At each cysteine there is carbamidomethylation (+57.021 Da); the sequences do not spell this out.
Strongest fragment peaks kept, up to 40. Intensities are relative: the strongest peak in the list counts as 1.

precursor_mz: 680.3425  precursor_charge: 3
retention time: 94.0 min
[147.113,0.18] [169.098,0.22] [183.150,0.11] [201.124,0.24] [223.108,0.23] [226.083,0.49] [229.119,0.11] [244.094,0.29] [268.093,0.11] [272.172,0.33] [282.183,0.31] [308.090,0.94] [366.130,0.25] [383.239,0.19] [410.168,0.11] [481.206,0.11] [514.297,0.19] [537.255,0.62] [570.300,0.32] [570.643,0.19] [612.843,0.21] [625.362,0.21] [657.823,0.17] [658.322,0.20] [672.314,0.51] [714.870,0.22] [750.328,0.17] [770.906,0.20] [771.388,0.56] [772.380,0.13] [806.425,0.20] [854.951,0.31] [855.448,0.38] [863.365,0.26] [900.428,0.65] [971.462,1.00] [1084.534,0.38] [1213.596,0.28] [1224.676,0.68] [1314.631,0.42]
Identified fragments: 147.11 -> y1, 169.10 -> internal PA, 201.12 -> internal EV-28, 226.08 -> b2-18, 229.12 -> internal EV, 244.09 -> b2, 282.18 -> internal PAL, 383.24 -> y3, 410.17 -> b4-18, 481.21 -> b5-18, 570.30 -> y15^3, 657.82 -> y11^2, 658.32 -> y11^2 isotope, 672.31 -> y5, 770.91 -> y13^2, 771.39 -> y6, 806.43 -> y14^2, 854.95 -> y15^2, 855.45 -> y15^2 isotope, 900.43 -> y7, 971.46 -> y8, 1084.53 -> y9, 1213.60 -> y10, 1314.63 -> y11
First choice: ENSPALLTELAEVCEHVK [very strong]
Modifications: only the fixed ones; Formula: C87H143N23O31S; Calculated monoisotopic mass: 2038.0041 Da; Intensity explained: 62%; Bonds covered: 13 of 17; Measured neutral mass: 2038.006 Da; Residues whose order the peaks leave open: E1-N2, C14-E15, H16-V17

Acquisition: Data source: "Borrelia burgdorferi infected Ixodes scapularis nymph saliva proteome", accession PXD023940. Proteins were digested with trypsin. Source instrument: Q Exactive.